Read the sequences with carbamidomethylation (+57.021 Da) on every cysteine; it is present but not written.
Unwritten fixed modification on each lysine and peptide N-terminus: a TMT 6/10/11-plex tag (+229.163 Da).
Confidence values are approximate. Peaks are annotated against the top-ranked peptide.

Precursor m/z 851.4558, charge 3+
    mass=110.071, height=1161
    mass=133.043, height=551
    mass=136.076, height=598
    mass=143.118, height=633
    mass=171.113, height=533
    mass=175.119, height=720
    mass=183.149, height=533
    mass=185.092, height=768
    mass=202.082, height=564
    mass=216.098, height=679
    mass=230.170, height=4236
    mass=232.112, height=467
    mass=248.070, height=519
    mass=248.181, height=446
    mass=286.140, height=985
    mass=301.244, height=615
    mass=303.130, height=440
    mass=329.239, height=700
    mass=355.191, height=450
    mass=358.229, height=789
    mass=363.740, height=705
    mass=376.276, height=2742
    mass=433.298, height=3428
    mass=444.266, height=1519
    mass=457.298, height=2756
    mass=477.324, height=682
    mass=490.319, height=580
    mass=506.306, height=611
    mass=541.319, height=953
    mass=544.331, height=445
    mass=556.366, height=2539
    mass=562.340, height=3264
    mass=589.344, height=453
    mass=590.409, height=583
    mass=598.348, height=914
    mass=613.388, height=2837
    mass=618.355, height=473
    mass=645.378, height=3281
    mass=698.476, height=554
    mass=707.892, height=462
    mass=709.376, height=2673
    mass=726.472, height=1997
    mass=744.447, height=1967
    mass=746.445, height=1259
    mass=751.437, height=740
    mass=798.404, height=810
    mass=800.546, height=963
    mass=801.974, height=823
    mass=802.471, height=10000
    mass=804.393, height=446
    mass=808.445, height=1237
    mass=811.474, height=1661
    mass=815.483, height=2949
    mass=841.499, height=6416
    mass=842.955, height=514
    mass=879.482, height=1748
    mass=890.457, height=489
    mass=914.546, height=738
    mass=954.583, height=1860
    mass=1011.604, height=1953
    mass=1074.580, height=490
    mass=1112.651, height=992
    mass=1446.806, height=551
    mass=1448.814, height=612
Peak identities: 376.276 [y1], 433.298 [y2], 562.340 [y3], 709.376 [y4], 355.191 [y4^2], 808.445 [y5], 879.482 [y6], 358.229 [b2], 457.298 [b3], 556.366 [b4], 613.388 [b5], 726.472 [b6], 841.499 [b7], 954.583 [b8], 1011.604 [b9], 1112.651 [b10], 544.331 [y3-H2O], 645.378 [y4-CH4SO], 744.447 [y5-CH4SO], 815.483 [y6-CH4SO], 914.546 [y7-CH4SO], 1074.580 [y8-CH4SO], 698.476 [a6], 143.118 [int AV-CO], 171.113 [int AV], 202.082 [int NS], 216.098 [int TN], 248.070 [int SC], 286.140 [int GID], 303.130 [int TNS], 133.043 [C(cam) immonium], 230.170 [whole tag]
Likeliest peptide: GAVVGIDLGTTNSCVAVM[Oxidation]EGK
Reliability: near certain, 99%
Next best: -
Modified residues: oxidation on M18
Formula: C102[13C]8H188N26[15N]2O36S2
Precursor error: +2.5 ppm
Matched intensity: 64%
Taxon: Rattus norvegicus
Stretches of unproven order: G1-A2, T11-V15

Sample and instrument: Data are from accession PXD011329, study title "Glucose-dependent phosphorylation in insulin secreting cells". organism=Rattus norvegicus. Sample details: strain: INS-1E; material: cell lysate; medium: Krebs-Ringer bicarbonate HEPES buffer; extract: TiO2 phosphopeptide-enriched; multiplexed conditions: high glucose 16.7 mM and low glucose 2.5 mM at 5, 30 and 60 min. Protein digestion was performed with trypsin. Instrument: LTQ Orbitrap Elite.